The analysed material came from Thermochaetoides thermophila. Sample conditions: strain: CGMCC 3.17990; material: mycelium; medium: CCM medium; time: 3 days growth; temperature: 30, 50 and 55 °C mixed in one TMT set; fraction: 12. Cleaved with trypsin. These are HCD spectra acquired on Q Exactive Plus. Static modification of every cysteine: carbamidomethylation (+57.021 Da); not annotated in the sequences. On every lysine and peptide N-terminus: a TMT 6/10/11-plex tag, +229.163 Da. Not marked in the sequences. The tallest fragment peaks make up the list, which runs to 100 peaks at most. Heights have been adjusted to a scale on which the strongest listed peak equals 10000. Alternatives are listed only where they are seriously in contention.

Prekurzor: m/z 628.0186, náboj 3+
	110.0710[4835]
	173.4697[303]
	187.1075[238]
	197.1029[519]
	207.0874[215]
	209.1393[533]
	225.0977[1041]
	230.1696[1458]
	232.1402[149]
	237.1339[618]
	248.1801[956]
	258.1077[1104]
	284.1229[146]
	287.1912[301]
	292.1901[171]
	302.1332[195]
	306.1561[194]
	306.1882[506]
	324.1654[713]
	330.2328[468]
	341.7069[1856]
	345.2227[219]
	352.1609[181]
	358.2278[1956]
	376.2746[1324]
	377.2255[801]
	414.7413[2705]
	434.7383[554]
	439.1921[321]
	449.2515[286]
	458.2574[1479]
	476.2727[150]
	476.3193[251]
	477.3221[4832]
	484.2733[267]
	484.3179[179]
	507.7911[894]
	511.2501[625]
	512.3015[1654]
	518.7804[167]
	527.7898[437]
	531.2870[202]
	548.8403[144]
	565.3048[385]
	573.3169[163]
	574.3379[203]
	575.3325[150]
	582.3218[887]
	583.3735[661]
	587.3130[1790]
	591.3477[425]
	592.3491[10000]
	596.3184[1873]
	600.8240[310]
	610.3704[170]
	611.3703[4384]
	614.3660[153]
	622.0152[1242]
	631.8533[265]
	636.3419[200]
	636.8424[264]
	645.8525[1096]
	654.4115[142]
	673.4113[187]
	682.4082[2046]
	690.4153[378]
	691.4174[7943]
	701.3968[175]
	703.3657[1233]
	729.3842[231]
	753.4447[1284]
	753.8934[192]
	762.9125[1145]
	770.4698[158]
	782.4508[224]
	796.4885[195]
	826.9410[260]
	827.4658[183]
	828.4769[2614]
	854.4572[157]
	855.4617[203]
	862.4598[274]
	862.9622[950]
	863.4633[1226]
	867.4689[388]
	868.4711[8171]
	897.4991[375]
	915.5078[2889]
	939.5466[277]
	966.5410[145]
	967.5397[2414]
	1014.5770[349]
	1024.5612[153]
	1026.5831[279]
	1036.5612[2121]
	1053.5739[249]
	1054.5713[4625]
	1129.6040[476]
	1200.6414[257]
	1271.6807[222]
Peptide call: GAPGVAADVSHVN(+0.98)TK (prob. 99%)
Formula: C76[13C]8H138N20[15N]2O26; Theoretical neutral mass: 1881.0362 Da; Precursor error: -1.2 ppm; Cleavages seen: 13 of 14; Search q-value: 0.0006; Protein: Malate dehydrogenase (CTHT_0032190, G0S4Z3); Protein's organism: Chaetomium thermophilum; Neutral mass: 1881.034 Da
Fragment matches: 110.07 = imm. H, 187.11 = internal-VS, 197.10 = internal-SH-CO, 207.09 = internal-SH-H2O, 209.14 = internal-HV-CO, 225.10 = internal-SH, 230.17 = intact tag, 237.13 = internal-HV, 258.11 = internal-AAD, 284.12 = internal-DVS-H2O, 287.19 = b1, 302.13 = internal-DVS, 306.16 = internal-VSH-H2O, 324.17 = internal-VSH, 330.23 = a2, 352.16 = internal-HVN(+0.98), 358.23 = b2, 376.27 = y1, 414.74 = y5²⁺, 439.19 = internal-DVSH, 449.25 = y6-H2O²⁺, 458.26 = y6²⁺, 477.32 = y2, 507.79 = y7²⁺, 511.25 = internal-PGVAAD, 512.30 = b4, 565.30 = y8²⁺, 574.34 = y3-H2O, 583.37 = a5, 587.31 = b11-H2O²⁺, 592.35 = y3, 596.32 = b11²⁺, 600.82 = y9²⁺, 611.37 = b5, 622.02 = p-H2O³⁺, 636.34 = y10²⁺, 636.84 = b12-H2O²⁺, 645.85 = b12²⁺, 654.41 = a6, 673.41 = y4-H2O, 682.41 = b6, 691.42 = y4, 703.37 = b13²⁺, 753.44 = b7, 753.89 = b14²⁺, 762.91 = y13²⁺, 828.48 = y5, 868.47 = b8, 897.50 = y6-H2O, 915.51 = y6, 939.55 = a9, 967.54 = b9, 1014.58 = y7, 1026.58 = a10, 1036.56 = b10-H2O, 1054.57 = b10, 1129.60 = y8, 1200.64 = y9, 1271.68 = y10